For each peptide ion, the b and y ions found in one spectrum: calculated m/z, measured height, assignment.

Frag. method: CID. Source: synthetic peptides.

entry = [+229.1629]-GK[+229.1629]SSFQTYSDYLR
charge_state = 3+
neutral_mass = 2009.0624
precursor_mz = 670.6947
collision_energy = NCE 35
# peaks
1192.563 = 0.01 y9
1045.495 = 0.02 y8
965.582 = 0.01 b5
918.483 = 0.14 b12^2
917.436 = 0.09 y7
862.446 = 0.15 y12^2
818.514 = 0.02 b4
816.389 = 0.04 y6
780.409 = 1.00 b10^2
731.482 = 0.02 b3
722.895 = 0.03 b9^2
679.379 = 0.05 b8^2
653.325 = 0.03 y5
644.450 = 0.02 b2
597.848 = 0.08 b7^2
566.293 = 0.01 y4
547.324 = 0.16 b6^2
483.295 = 0.05 b5^2
451.266 = 0.31 y3
409.760 = 0.04 b4^2
366.244 = 0.01 b3^2
$$$$

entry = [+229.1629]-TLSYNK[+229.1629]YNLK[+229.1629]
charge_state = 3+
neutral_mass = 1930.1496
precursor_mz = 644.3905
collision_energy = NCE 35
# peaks
1442.804 = 0.04 b8
1400.830 = 0.05 y7
1237.767 = 0.01 y6
1165.698 = 0.02 b6
1123.724 = 0.01 y5
808.440 = 0.16 b5
800.977 = 0.67 y9^2
778.448 = 0.56 b9^2
766.466 = 0.34 y4
744.435 = 1.00 y8^2
721.906 = 0.70 b8^2
700.919 = 0.43 y7^2
694.397 = 0.10 b4
664.884 = 0.55 b7^2
619.387 = 0.42 y6^2
603.403 = 0.44 y3
583.353 = 0.67 b6^2
562.366 = 0.34 y5^2
531.334 = 0.22 b3
489.360 = 0.33 y2
444.302 = 0.26 b2
376.276 = 0.54 y1
331.218 = 0.32 b1
188.642 = 0.02 y1^2
$$$$

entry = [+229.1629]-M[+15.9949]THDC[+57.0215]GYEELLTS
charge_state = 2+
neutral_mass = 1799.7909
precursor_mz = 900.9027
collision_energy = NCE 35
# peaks
1481.624 = 0.02 b10
1368.540 = 0.03 b9
1239.497 = 0.04 b8
1110.455 = 0.04 b7
1071.466 = 0.01 y9
890.370 = 0.01 b5
848.381 = 0.27 b12^2
797.858 = 0.66 b11^2
741.316 = 1.00 b10^2
730.339 = 0.03 b4
684.773 = 0.48 b9^2
620.252 = 0.07 b8^2
615.312 = 0.02 b3
$$$$

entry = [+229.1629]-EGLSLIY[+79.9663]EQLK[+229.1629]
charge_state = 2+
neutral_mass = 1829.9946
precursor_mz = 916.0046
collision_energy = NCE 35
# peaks
1472.796 = 0.58 y10
1455.733 = 0.64 b10
1415.775 = 0.10 y9
1342.649 = 0.40 b9
1302.691 = 0.82 y8
1215.659 = 0.71 y7
1214.591 = 0.51 b8
1102.575 = 0.66 y6
1085.548 = 0.29 b7
989.491 = 0.88 y5
842.518 = 1.00 b6
746.461 = 0.32 y4
736.902 = 0.03 y10^2
729.434 = 0.80 b5
617.418 = 0.66 y3
616.350 = 0.75 b4
608.333 = 0.01 y7^2
529.318 = 0.70 b3
489.360 = 0.47 y2
416.234 = 0.39 b2
376.276 = 0.93 y1
359.213 = 0.46 b1
$$$$

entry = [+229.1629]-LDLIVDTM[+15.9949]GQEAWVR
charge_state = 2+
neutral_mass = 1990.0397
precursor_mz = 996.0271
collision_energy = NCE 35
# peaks
1816.935 = 0.04 b14
1717.867 = 0.02 b13
1648.800 = 0.08 y14
1533.773 = 0.22 y13
1531.787 = 0.04 b12
1460.750 = 0.07 b11
1420.689 = 0.10 y12
1331.708 = 0.03 b10
1307.605 = 0.25 y11
1208.536 = 0.18 y10
1203.649 = 0.02 b9
1146.628 = 0.04 b8
1093.510 = 0.54 y9
999.592 = 0.07 b7
898.545 = 1.00 b6
845.426 = 0.14 y7
788.405 = 0.02 y6
783.518 = 0.30 b5
684.449 = 0.50 b4
660.346 = 0.04 y5
571.365 = 0.36 b3
531.304 = 0.16 y4
460.267 = 0.04 y3
458.281 = 0.64 b2
343.254 = 0.06 b1
$$$$

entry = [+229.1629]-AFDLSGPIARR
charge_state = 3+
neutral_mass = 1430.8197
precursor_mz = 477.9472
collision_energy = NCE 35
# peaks
820.440 = 0.04 b6
763.419 = 0.03 b5
676.387 = 0.04 b4
629.361 = 0.06 b10^2
612.394 = 0.01 y5
563.303 = 0.49 b3
448.276 = 0.02 b2
435.269 = 1.00 y8^2
402.257 = 0.03 y3
378.727 = 0.04 y7^2
335.211 = 0.06 y6^2
306.701 = 0.05 y5^2
301.207 = 0.01 b1
175.119 = 0.03 y1
$$$$

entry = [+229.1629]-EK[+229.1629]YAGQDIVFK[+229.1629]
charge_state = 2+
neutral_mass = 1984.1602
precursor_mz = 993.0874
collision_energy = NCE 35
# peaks
1609.899 = 0.23 b10
1462.831 = 0.67 b9
1363.762 = 0.62 b8
1269.704 = 0.21 y9
1250.678 = 1.00 b7
1135.651 = 0.18 b6
1106.641 = 0.26 y8
1035.604 = 0.33 y7
1007.593 = 0.08 b5
978.582 = 0.23 y6
950.571 = 0.36 b4
879.534 = 0.21 b3
850.524 = 0.18 y5
813.985 = 0.49 y10^2
805.453 = 0.08 b10^2
735.497 = 0.74 y4
731.919 = 0.15 b9^2
716.471 = 0.28 b2
682.385 = 0.51 b8^2
625.843 = 0.31 b7^2
622.413 = 0.31 y3
553.824 = 0.03 y8^2
523.344 = 0.69 y2
518.305 = 0.03 y7^2
504.300 = 0.08 b5^2
489.795 = 0.05 y6^2
376.276 = 0.36 y1
359.213 = 0.03 b1
$$$$

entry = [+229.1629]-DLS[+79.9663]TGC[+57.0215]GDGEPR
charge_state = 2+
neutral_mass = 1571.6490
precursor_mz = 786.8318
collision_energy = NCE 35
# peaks
1398.545 = 0.08 b11
1301.492 = 0.44 b10
1228.466 = 0.10 y11
1172.449 = 0.03 b9
1115.428 = 0.73 b8
1000.401 = 0.07 b7
948.384 = 0.45 y9
943.379 = 0.04 b6
847.336 = 0.09 y8
726.327 = 0.06 b4
630.284 = 0.17 y6
625.280 = 0.03 b3
614.737 = 0.04 y11^2
573.263 = 0.07 y5
458.281 = 1.00 b2
401.214 = 0.03 y3
345.197 = 0.28 b1
272.172 = 0.67 y2
$$$$

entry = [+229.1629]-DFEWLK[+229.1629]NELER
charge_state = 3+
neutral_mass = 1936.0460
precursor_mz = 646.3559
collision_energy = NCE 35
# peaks
1130.673 = 0.01 y7
1017.589 = 0.04 y6
920.472 = 0.06 b5
881.974 = 0.81 b10^2
817.453 = 0.49 b9^2
807.387 = 0.15 b4
796.935 = 0.73 y10^2
760.911 = 1.00 b8^2
723.401 = 0.05 y9^2
696.390 = 0.28 b7^2
660.331 = 0.13 y5
658.880 = 0.44 y8^2
639.368 = 0.13 b6^2
621.308 = 0.40 b3
565.840 = 0.08 y7^2
546.288 = 0.03 y4
509.298 = 0.07 y6^2
492.266 = 0.07 b2
417.246 = 0.17 y3
345.197 = 0.23 b1
304.162 = 0.02 y2
273.648 = 0.04 y4^2
$$$$

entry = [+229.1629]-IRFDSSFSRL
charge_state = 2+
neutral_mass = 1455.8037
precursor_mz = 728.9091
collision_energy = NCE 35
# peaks
1169.615 = 0.04 b8
1082.583 = 0.03 b7
958.463 = 0.07 y8
935.515 = 0.01 b6
848.483 = 0.01 b5
811.394 = 0.03 y7
761.451 = 0.94 b4
696.367 = 1.00 y6
663.362 = 0.44 b9^2
646.424 = 0.04 b3
609.336 = 0.02 y5
585.311 = 0.04 b8^2
557.786 = 0.02 y9^2
541.795 = 0.02 b7^2
522.303 = 0.01 y4
499.355 = 0.05 b2
343.254 = 0.03 b1
$$$$

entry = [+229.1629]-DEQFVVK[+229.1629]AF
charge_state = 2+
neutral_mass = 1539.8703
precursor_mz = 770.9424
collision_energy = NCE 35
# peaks
1196.688 = 0.15 y8
1067.645 = 0.17 y7
947.504 = 0.21 b6
939.586 = 0.13 y6
848.435 = 0.28 b5
792.518 = 0.14 y5
749.367 = 0.29 b4
693.450 = 0.29 y4
688.403 = 0.79 b8^2
652.884 = 1.00 b7^2
602.298 = 0.17 b3
598.847 = 0.02 y8^2
594.381 = 0.24 y3
534.326 = 0.01 y7^2
474.240 = 0.17 b2
345.197 = 0.18 b1
$$$$